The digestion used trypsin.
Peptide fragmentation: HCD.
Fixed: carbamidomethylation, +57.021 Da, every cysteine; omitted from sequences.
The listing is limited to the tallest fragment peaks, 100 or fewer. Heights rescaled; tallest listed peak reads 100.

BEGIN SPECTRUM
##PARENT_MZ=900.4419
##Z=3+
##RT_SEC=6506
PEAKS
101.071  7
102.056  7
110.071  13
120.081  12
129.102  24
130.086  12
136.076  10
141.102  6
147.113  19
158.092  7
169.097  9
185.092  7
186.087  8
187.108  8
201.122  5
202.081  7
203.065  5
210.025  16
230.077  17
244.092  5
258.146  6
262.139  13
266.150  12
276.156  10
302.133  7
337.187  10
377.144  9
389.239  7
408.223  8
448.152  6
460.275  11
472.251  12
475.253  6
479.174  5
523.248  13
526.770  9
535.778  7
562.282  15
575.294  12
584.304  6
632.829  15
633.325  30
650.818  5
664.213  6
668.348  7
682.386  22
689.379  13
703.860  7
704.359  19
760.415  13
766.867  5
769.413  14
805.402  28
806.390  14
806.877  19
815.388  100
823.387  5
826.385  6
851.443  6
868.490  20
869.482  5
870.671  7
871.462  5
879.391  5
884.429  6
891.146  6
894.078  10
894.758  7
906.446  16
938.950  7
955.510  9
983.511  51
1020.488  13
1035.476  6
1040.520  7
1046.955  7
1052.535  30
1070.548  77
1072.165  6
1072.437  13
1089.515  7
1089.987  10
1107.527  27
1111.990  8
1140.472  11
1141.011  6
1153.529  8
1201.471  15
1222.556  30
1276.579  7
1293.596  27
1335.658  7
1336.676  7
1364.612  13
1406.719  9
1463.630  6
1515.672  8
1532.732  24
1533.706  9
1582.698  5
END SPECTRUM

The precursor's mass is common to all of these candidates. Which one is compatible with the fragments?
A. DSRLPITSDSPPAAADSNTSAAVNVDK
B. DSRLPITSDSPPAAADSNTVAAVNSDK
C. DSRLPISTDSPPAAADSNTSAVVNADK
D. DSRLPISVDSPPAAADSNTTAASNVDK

Option D: DSRLPISVDSPPAAADSNTTAASNVDK.

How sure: 99%
Fragment assignments:
815.39  y17++
1070.55  b10
983.51  b9
1222.56  y12
1052.54  b10-H2O
633.33  y6
805.40  y8
1107.53  y11
1293.60  y13
129.10  y1-H2O
1532.73  y16
682.39  b6
868.49  b8
704.36  y7
147.11  y1
806.88  y17-NH3++
906.45  y9
562.28  y5
632.83  b12++
769.41  b7
806.39  y17-H2O++
1020.49  y10
523.25  internal PPAAAD
262.14  y2
1364.61  y14
575.29  b11-H2O++
266.15  internal PPA
130.09  y1-NH3
472.25  b4
276.16  b5-H2O++
337.19  internal PPAA
169.10  internal PA
526.77  b10-H2O++
1406.72  b14
1515.67  y16-NH3
408.22  internal PPAAA
187.11  internal SV
185.09  internal SP
703.86  b14++
668.35  b13++
894.76  precursor-NH3+++
938.95  b19-H2O++
302.13  internal SVD
1089.52  y11-H2O
535.78  b10++
1276.58  y13-NH3
202.08  internal SN
584.30  b11++
141.10  internal PA-CO
475.25  y4
766.87  y16++
203.07  b2
201.12  internal IS